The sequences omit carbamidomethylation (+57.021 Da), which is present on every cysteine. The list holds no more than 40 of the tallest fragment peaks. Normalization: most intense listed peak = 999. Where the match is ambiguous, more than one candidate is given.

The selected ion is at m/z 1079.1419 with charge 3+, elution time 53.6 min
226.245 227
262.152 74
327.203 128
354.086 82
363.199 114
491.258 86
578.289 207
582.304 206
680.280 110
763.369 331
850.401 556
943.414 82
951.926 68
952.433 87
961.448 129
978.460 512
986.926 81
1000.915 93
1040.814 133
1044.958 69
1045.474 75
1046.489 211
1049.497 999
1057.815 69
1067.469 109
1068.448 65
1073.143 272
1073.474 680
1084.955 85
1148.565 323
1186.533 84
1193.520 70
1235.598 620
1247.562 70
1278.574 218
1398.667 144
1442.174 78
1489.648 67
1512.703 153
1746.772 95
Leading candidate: WS(+79.97)PTKPSPQSANQSM(+15.99)NYSVAQSGQSQTSR
Chance of being right: 98%
Runners-up: none
Mods: phosphorylation on S2 and oxidation on M15
Monoisotopic mass: 3234.4037 Da
Matched intensity: 88%
Bonds covered: 16 of 28
Measured neutral mass: 3234.404 Da
Peak annotations:
226.245 227 ?
262.152 74 y2
327.203 128 PTK internal
354.086 82 b2
363.199 114 y3
491.258 86 y4
578.289 207 y5
582.304 206 b5-H3PO4
680.280 110 b5
763.369 331 y7
850.401 556 y8
943.414 82 b8-H2O
951.926 68 b17-H3PO4^2+
952.433 87 b17-H3PO4^2+ 13C
961.448 129 y27^3+
978.460 512 y9
986.926 81 ?
1000.915 93 b17^2+
1040.814 133 ?
1044.958 69 ?
1045.474 75 ?
1046.489 211 p-H3PO4^3+
1049.497 999 y10
1057.815 69 p-CH4SO^3+
1067.469 109 ?
1068.448 65 ?
1073.143 272 p-H2O^3+
1073.474 680 p-NH3^3+
1084.955 85 b19-H2O^2+
1148.565 323 y11
1186.533 84 y22^2+
1193.520 70 b21^2+
1235.598 620 y12
1247.562 70 ?
1278.574 218 y24^2+
1398.667 144 y13
1442.174 78 ?
1489.648 67 b13
1512.703 153 y14
1746.772 95 y16

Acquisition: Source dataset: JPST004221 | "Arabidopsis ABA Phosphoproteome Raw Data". Sample from Arabidopsis thaliana. Conditions of this sample: strain: Col-0; genotype: wild type; material: root; treatment: abscisic acid (ABA); dose: 50 µM; time: 0 min; extract: phosphopeptide enrichment (HAMMOC). Protease used: trypsin. Instrument used: Q Exactive. Fragmentation used: HCD.